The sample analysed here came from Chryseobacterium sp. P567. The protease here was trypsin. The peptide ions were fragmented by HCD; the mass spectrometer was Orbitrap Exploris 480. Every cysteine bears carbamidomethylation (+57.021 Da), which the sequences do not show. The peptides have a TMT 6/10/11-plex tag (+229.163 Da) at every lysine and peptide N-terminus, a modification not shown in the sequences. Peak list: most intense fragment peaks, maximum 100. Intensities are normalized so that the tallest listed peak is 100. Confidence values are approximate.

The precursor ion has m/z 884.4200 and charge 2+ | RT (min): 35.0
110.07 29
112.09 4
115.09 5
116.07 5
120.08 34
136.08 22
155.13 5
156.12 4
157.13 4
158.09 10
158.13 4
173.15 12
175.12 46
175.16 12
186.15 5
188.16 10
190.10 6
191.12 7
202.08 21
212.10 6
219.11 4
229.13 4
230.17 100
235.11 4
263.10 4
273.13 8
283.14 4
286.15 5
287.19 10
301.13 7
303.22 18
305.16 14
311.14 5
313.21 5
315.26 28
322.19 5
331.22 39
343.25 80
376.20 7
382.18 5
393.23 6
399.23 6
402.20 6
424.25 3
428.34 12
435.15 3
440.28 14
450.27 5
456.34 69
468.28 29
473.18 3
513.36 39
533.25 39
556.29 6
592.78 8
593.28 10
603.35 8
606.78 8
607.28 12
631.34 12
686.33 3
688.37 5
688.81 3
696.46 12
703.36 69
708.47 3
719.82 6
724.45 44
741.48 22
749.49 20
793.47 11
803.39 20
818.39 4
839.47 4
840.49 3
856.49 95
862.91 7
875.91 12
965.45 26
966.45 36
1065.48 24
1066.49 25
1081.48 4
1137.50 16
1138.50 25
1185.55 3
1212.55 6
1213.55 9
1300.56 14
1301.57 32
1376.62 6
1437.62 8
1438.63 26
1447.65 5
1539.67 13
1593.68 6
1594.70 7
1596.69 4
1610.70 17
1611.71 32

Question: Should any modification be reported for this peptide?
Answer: No, nothing to report.

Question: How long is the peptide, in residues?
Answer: Length: 12 residues.

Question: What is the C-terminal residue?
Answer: Arginine, i.e. R.

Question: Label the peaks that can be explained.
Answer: 110.07 imm. H | 112.09 imm. R-NH3 | 120.08 imm. F | 136.08 imm. Y | 158.09 y1-NH3 | 175.12 y1 | 230.17 intact tag | 303.22 a1 | 305.16 y2-NH3 | 322.19 y2 | 331.22 b1 | 376.20 y3-NH3 | 382.18 FYA internal | 393.23 y3 | 435.15 GDFD internal | 440.28 a2 | 450.27 b2-H2O | 468.28 b2 | 473.18 HYGD internal | 533.25 b7^2 | 556.29 y4 | 603.35 a3 | 606.78 b8^2 | 607.28 b8^2 M+1 | 631.34 b3 | 686.33 y5-NH3 | 688.37 b4 | 703.36 y5 | 803.39 b5 | 818.39 y6 | 875.91 p-NH3^2 | 965.45 y7 | 1065.48 b7 | 1066.49 b7 M+1 | 1137.50 y9 | 1212.55 b8 | 1213.55 b8 M+1 | 1300.56 y10 | 1437.62 y11

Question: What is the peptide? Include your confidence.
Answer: THYGDFDFYAFR
How sure: 0.99

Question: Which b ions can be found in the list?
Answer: b1, b2, b3, b4, b5, b7 and b8.

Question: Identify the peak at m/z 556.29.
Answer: At m/z 556.29: y4, corresponding to the last 4 residues (YAFR), charge 1+.

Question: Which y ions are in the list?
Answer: y1, y2, y3, y4, y5, y6, y7, y9, y10 and y11.

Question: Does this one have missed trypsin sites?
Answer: No missed sites.